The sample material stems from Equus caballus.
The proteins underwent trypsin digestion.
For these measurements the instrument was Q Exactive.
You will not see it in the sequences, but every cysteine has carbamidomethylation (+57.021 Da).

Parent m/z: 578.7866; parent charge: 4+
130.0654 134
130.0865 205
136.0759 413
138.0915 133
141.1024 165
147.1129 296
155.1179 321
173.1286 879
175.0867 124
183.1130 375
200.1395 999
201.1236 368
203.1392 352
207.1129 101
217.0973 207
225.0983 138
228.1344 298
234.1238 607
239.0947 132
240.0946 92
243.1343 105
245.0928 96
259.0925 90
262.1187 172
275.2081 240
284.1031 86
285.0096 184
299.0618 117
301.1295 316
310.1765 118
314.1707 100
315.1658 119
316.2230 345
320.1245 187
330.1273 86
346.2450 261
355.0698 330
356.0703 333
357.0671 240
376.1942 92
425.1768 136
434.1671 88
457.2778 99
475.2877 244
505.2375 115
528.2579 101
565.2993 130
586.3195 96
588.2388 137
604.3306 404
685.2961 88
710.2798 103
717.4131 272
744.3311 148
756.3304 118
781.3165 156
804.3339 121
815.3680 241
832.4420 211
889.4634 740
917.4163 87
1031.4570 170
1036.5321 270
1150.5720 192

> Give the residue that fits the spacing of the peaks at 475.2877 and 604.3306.
The observed gap, 129.0429, agrees with the residue mass of glutamate (E), 129.0426.

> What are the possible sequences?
{"NLYHSEAFSINFGDIEEAKK": "high, 99%"}

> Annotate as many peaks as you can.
{"a2": 200.1395, "internal SI-CO": 173.1286, "y8": 889.4634, "internal NF-CO": 234.1238, "immonium Y": 136.0759, "y5": 604.3306, "internal SI-H2O": 183.1130, "internal SI": 201.1236, "internal YH": 301.1295, "b2": 228.1344, "y1": 147.1129, "y6": 717.4131, "y9": 1036.5321, "y3": 346.2450, "y4": 475.2877, "b7": 815.3680, "y2": 275.2081, "y7": 832.4420, "y1-NH3": 130.0865, "y10": 1150.5720, "internal FGD": 320.1245, "internal NF": 262.1187, "b9-H2O": 1031.4570, "b6": 744.3311, "internal HS": 225.0983, "internal HSEA": 425.1768, "internal SIN": 315.1658, "internal IE": 243.1343, "b4": 528.2579, "y4-H2O": 457.2778, "y5-H2O": 586.3195, "internal EE": 259.0925, "internal NFGD": 434.1671, "internal EEA": 330.1273}

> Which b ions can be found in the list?
b2, b4, b6 and b7.